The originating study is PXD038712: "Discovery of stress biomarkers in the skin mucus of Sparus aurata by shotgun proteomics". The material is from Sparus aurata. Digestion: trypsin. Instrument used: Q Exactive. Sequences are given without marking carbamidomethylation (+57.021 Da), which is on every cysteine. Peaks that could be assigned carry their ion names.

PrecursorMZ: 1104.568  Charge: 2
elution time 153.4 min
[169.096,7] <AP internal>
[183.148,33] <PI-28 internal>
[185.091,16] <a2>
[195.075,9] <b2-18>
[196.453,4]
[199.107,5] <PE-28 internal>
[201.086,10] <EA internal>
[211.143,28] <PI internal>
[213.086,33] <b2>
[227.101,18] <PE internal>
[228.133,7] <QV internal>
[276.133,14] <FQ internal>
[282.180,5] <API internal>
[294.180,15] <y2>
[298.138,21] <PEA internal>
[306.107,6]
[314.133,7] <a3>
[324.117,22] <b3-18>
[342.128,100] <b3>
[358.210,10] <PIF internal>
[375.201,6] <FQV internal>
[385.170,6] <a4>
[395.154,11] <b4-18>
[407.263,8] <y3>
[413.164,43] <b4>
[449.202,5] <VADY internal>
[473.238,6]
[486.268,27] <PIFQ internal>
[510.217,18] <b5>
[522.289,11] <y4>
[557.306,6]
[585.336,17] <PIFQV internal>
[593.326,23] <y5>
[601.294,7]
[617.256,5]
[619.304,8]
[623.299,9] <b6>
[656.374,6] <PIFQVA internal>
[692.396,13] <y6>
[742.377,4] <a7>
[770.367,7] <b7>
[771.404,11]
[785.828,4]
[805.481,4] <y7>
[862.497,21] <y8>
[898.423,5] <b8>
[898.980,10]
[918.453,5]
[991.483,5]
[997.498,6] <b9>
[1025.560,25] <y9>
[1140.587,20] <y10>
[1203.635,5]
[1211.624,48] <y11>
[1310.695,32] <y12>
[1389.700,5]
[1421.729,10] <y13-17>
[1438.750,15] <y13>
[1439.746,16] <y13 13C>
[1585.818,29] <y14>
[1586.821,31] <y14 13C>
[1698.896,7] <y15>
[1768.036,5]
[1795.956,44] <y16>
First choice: DPEAPIFQVADYGLVADLFK [99%]
Explained intensity: 91%; Cleavages seen: 17 of 19; Observed mass: 2207.121 Da; Residues the ladder does not order: D1-P2, F19-K20